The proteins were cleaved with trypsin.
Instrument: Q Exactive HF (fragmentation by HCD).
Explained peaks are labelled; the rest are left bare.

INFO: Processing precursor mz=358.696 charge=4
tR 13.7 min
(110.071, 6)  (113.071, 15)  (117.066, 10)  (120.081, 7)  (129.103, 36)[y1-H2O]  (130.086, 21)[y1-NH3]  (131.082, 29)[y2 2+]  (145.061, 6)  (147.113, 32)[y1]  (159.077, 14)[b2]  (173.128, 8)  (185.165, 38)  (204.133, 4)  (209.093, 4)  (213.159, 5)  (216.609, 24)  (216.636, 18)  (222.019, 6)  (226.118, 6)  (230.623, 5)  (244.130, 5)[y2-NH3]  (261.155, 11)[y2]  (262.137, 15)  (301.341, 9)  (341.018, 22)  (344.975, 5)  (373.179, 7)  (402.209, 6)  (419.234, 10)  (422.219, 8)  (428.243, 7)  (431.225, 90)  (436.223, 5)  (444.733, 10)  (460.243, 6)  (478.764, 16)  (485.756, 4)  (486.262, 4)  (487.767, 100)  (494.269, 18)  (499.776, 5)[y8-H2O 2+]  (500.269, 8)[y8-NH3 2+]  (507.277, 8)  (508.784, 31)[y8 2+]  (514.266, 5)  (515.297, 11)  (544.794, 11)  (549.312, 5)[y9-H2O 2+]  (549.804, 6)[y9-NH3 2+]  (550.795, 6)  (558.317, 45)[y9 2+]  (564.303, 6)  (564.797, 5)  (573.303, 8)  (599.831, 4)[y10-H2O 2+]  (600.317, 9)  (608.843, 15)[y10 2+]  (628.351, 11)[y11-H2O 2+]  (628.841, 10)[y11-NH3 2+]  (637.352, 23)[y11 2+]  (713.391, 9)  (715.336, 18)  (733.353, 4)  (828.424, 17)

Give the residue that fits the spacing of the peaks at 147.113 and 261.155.
The peaks are 114.042 apart, matching asparagine (N) with residue mass 114.043.

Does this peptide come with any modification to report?
Modifications to report: none.

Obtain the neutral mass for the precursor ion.
Multiplying (m/z − 1.00728) by 4 gives a neutral mass of 1430.755 Da.

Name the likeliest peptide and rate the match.
ASGTVNIRTRDNK (99%)

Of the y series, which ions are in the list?
y1, y2, y8, y9, y10 and y11.